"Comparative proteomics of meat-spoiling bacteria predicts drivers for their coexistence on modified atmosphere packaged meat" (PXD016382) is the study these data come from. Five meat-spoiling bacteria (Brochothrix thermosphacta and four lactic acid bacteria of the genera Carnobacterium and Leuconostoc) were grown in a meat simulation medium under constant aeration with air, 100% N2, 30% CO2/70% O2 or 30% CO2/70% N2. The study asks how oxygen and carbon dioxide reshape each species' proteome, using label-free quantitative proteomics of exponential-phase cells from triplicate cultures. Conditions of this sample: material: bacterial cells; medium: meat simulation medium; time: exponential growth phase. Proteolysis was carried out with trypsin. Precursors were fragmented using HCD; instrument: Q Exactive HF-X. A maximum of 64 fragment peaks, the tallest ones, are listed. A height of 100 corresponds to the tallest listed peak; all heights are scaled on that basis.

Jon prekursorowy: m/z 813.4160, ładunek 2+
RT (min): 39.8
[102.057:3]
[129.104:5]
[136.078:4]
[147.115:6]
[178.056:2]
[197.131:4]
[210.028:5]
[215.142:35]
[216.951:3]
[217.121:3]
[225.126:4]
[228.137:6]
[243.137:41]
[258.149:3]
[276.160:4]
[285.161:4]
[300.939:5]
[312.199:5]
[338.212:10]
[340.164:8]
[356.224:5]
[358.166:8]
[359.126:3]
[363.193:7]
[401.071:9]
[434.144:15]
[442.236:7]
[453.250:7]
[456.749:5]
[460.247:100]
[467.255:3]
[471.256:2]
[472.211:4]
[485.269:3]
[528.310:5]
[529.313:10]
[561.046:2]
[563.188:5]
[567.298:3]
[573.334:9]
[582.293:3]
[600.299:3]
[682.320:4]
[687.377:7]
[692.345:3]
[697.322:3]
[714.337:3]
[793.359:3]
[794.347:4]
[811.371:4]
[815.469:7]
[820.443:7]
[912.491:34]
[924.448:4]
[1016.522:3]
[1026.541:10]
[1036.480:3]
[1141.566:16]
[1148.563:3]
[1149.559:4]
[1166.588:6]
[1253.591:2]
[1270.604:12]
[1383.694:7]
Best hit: EILEDNPQNIPSEK [0.99]
Molecular formula: C69H112N18O27
Calculated monoisotopic mass: 1624.7944 Da
Error: +14.1 ppm
Intensity explained: 77%
Bond coverage: 11 of 13
Measured neutral mass: 1624.817 Da
Order not fixed by the main ion series: E1-I2, P7-Q8
Ion assignments:
[102.057:3] "a1"
[129.104:5] "y1-H2O"
[136.078:4] "unassigned"
[147.115:6] "y1"
[178.056:2] "unassigned"
[197.131:4] "unassigned"
[210.028:5] "unassigned"
[215.142:35] "a2"
[216.951:3] "unassigned"
[217.121:3] "unassigned"
[225.126:4] "b2-H2O"
[228.137:6] "int NI"
[243.137:41] "b2"
[258.149:3] "y2-H2O"
[276.160:4] "y2"
[285.161:4] "unassigned"
[300.939:5] "unassigned"
[312.199:5] "unassigned"
[338.212:10] "b3-H2O"
[340.164:8] "int NPQ"
[356.224:5] "b3"
[358.166:8] "int LED"
[359.126:3] "int EDN"
[363.193:7] "y3"
[401.071:9] "unassigned"
[434.144:15] "unassigned"
[442.236:7] "y4-H2O"
[453.250:7] "int PQNI"
[456.749:5] "y8++"
[460.247:100] "y4"
[467.255:3] "b4-H2O"
[471.256:2] "unassigned"
[472.211:4] "int LEDN"
[485.269:3] "b4"
[528.310:5] "unassigned"
[529.313:10] "unassigned"
[561.046:2] "unassigned"
[563.188:5] "unassigned"
[567.298:3] "unassigned"
[573.334:9] "y5"
[582.293:3] "b5-H2O"
[600.299:3] "b5"
[682.320:4] "unassigned"
[687.377:7] "y6"
[692.345:3] "y12++"
[697.322:3] "b6-NH3"
[714.337:3] "b6"
[793.359:3] "unassigned"
[794.347:4] "unassigned"
[811.371:4] "unassigned"
[815.469:7] "unassigned"
[820.443:7] "unassigned"
[912.491:34] "y8"
[924.448:4] "unassigned"
[1016.522:3] "unassigned"
[1026.541:10] "y9"
[1036.480:3] "b9-NH3"
[1141.566:16] "y10"
[1148.563:3] "b10-H2O"
[1149.559:4] "b10-NH3"
[1166.588:6] "b10"
[1253.591:2] "y11-NH3"
[1270.604:12] "y11"
[1383.694:7] "y12"